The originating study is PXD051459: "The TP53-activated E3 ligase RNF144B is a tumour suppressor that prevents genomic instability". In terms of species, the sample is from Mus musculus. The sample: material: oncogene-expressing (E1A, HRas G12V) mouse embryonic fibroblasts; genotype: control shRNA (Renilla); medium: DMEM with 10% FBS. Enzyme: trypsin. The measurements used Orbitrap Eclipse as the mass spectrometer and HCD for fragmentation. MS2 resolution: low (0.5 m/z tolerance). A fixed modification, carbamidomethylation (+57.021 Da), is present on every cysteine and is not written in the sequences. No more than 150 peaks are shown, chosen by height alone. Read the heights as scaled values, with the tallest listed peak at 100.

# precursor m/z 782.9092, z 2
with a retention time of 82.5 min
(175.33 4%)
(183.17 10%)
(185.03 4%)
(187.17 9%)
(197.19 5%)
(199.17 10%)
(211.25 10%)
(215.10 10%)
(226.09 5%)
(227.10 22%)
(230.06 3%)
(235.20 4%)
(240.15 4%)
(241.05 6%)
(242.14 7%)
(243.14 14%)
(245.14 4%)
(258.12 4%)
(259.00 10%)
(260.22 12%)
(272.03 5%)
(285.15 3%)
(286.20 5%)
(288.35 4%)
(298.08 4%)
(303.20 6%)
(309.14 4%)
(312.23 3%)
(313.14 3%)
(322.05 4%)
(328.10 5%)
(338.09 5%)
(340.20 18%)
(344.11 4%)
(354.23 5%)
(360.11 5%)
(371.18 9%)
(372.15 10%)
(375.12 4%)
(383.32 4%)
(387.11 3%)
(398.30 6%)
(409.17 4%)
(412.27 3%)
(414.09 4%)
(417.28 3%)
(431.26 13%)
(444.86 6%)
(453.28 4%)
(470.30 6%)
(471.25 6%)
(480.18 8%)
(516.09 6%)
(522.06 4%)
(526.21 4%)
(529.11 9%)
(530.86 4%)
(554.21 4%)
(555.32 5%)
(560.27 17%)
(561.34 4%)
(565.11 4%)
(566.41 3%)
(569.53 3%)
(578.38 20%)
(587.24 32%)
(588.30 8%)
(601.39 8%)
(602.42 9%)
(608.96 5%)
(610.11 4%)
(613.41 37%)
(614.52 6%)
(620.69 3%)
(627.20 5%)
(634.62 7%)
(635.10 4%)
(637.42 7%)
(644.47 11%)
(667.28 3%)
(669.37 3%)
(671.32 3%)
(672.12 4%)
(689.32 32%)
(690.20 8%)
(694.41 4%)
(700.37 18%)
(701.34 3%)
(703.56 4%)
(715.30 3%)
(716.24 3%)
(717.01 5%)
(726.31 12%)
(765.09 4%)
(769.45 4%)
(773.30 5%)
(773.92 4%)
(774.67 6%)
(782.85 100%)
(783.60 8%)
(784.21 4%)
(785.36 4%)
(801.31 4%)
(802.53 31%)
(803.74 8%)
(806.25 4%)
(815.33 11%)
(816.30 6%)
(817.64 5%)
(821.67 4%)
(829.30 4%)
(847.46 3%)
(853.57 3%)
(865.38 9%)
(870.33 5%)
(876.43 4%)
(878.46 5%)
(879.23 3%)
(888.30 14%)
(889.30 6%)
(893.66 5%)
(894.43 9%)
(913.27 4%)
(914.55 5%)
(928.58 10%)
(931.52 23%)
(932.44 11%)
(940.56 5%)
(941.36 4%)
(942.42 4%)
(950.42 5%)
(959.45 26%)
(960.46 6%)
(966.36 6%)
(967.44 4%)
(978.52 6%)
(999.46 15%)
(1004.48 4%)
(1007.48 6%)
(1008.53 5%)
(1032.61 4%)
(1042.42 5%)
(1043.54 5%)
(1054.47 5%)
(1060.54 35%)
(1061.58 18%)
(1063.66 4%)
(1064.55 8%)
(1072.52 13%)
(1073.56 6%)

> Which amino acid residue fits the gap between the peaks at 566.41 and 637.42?
Here the gap is 71.01, a match for alanine (A) with its residue mass of 71.04.

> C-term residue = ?
Lysine, symbol K.

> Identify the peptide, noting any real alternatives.
LPEPEALDLPDDLK (near certain, 99%)

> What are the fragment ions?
[(183.17, "a2"), (211.25, "b2"), (260.22, "y2"), (312.23, "a3"), (340.20, "b3"), (375.12, "y3"), (566.41, "b5"), (587.24, "y5"), (588.30, "y5 M+1"), (613.41, "y11 2+"), (637.42, "b6"), (700.37, "y6"), (701.34, "y6 M+1"), (726.31, "y13 2+"), (773.92, "precursor-H2O 2+"), (815.33, "y7"), (816.30, "y7 M+1"), (847.46, "b8-H2O"), (865.38, "b8"), (928.58, "y8"), (978.52, "b9"), (999.46, "y9")]

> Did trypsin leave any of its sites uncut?
No site was missed.

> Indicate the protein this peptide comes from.
Midasin (Mdn1, A2ANY6), residues 4863 to 4876.

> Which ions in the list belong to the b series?
b2, b3, b5, b6, b8 and b9.